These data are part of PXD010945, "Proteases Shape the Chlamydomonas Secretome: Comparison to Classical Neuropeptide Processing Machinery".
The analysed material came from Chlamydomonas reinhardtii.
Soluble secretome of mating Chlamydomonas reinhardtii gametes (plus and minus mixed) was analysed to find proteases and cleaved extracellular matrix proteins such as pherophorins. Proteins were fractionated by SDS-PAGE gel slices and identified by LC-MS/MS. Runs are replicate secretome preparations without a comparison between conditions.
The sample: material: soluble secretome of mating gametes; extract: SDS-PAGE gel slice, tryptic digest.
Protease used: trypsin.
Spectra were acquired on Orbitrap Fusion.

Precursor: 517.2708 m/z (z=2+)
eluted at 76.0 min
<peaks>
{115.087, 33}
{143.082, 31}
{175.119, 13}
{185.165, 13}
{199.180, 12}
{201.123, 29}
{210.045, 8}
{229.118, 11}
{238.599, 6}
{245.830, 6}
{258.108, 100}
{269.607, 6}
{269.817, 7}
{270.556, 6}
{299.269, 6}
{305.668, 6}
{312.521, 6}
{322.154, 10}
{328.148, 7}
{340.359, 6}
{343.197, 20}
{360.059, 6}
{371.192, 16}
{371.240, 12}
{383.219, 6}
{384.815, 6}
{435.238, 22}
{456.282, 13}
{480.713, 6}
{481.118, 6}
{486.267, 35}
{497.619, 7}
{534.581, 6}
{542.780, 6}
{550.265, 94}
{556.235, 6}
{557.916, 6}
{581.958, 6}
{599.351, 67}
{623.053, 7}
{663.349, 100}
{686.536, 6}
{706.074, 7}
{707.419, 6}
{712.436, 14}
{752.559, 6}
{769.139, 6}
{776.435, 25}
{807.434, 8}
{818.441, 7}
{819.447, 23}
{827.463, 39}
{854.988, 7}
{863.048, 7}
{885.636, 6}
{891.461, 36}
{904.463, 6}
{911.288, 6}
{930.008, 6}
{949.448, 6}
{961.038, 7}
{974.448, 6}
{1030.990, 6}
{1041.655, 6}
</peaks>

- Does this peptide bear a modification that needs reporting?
  Yes. Modification(s): oxidation on M8.

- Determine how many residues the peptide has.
  Residue count: 9.

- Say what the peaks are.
  175.119 -> y1 +R, 322.154 -> y2 +M[Oxidation], 435.238 -> y3 +L, 550.265 -> y4 +D, 663.349 -> y5 +L, 776.435 -> y6 +L, 891.461 -> y7 +D, 143.082 -> b2 +AA, 258.108 -> b3 +D, 371.192 -> b4 +L, 371.240 -> y3-CH4SO, 486.267 -> y4-CH4SO, 599.351 -> y5-CH4SO, 712.436 -> y6-CH4SO, 827.463 -> y7-CH4SO, 115.087 -> a2, 343.197 -> a4, 201.123 -> int(DL-CO), 229.118 -> int(DL)

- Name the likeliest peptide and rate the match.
  AADLLDLM[Oxidation]R
Match confidence: confident
Also possible: n/a

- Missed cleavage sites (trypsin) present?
  The peptide contains none.

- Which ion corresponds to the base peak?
  The peak at m/z 258.108 is b3: the first 3 residues (AAD), charge 1+.